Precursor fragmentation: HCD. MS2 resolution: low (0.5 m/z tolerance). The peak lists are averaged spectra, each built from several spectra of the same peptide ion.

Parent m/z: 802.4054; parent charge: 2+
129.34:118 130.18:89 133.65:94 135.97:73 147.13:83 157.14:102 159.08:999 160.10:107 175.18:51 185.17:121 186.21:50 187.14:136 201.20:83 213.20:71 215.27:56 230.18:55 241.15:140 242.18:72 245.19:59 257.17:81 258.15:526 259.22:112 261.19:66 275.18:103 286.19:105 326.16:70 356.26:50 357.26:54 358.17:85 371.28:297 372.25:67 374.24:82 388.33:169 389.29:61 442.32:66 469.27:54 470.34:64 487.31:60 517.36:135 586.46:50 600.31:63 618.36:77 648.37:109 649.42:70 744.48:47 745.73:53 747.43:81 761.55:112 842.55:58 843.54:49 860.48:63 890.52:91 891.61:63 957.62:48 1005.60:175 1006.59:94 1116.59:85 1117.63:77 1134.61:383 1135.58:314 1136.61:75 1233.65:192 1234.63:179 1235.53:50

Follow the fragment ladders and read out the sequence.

The precursor ion (m/z 802.4054, charge 2+) has a neutral mass of 1602.796 Da.

The y-ion series, read from the C-terminus, with a start of 19.018 (water plus a proton):
y1 147.13: +128.11 = K/Q
y2 275.18: +128.05 = K/Q
y3 388.33: +113.15 = L/I
y4 517.36: +129.03 = E
y5 648.37: +131.01 = M
y6 761.55: +113.18 = L/I
y7 890.52: +128.97 = E
y8 1005.60: +115.08 = D
y9 1134.61: +129.01 = E
y10 1233.65: +99.04 = V
The whole peptide (MH+) lies 370.15 above the last y ion, matching an unresolved gap

The b series goes from the N-terminus, and its starting value is a proton (1.007):
b2 185.17: +184.16 = possibly A + L/I, or P + S (order not shown)
b3 371.28: +186.11 = W
b4 470.34: +99.06 = V

From these steps alone: (184.16 Da)WVEDELMEL(K/Q)(K/Q). L is written for L/I.

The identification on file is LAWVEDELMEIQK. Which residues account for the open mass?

LA accounts for the 184.16 gap (calc. 184.121).
Calculated mass 1602.796 Da; observed 1602.796 Da.

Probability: 99%
Peaks accounted for:
| m/z | ion |
|---|---|
| 147.13 | y1 |
| 157.14 | a2 |
| 159.08 | imm. W |
| 185.17 | b2 |
| 257.17 | y2-H2O |
| 258.15 | y2-NH3 |
| 275.18 | y2 |
| 371.28 | b3 |
| 372.25 | b3 13C |
| 388.33 | y3 |
| 389.29 | y3 13C |
| 442.32 | a4 |
| 470.34 | b4 |
| 517.36 | y4 |
| 648.37 | y5 |
| 744.48 | y6-NH3 |
| 761.55 | y6 |
| 890.52 | y7 |
| 891.61 | y7 13C |
| 1005.60 | y8 |
| 1006.59 | y8 13C |
| 1116.59 | y9-H2O |
| 1134.61 | y9 |
| 1135.58 | y9 13C |
| 1233.65 | y10 |
| 1234.63 | y10 13C |